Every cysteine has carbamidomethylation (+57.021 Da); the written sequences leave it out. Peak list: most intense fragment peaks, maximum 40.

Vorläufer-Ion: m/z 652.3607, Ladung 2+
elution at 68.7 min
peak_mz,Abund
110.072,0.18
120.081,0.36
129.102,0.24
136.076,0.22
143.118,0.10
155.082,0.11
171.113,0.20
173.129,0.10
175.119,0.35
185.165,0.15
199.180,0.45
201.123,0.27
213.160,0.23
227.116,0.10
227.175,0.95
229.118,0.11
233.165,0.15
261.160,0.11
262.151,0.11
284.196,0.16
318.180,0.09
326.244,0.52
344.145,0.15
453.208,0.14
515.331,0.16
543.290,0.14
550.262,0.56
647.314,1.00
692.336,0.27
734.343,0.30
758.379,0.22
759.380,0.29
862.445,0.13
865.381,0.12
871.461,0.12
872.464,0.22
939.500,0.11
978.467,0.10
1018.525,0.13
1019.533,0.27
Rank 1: LLVLMSPPPEHA (0.99)
Modifications: none; Molecular formula: C60H98N14O16S; Monoisotopic mass: 1302.7006 Da; Mass error: +4.8 ppm; Share of listed intensity explained: 50%; Cleavages seen: 8 of 11; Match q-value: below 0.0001; From protein: Cupin domain protein (MXAN_6340, Q1CYQ8); Position in protein: 97-108; Protein's organism: Myxococcus xanthus; Residues whose order the peaks leave open: P9-E10, H11-A12
Fragment assignments: y6 = 647.314, b2 = 227.175, y5 = 550.262, b3 = 326.244, a2 = 199.180, y7 = 734.343, LV internal = 213.160, immonium H = 110.072, LV-CO internal = 185.165, y4 = 453.208, y8 = 865.381, y9 = 978.467, y2 = 227.116

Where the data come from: Organism of origin: Myxococcus xanthus DK 1622. The sample: strain: DK1622 derivative. The proteins were cleaved with trypsin. Acquisition was done on Q Exactive.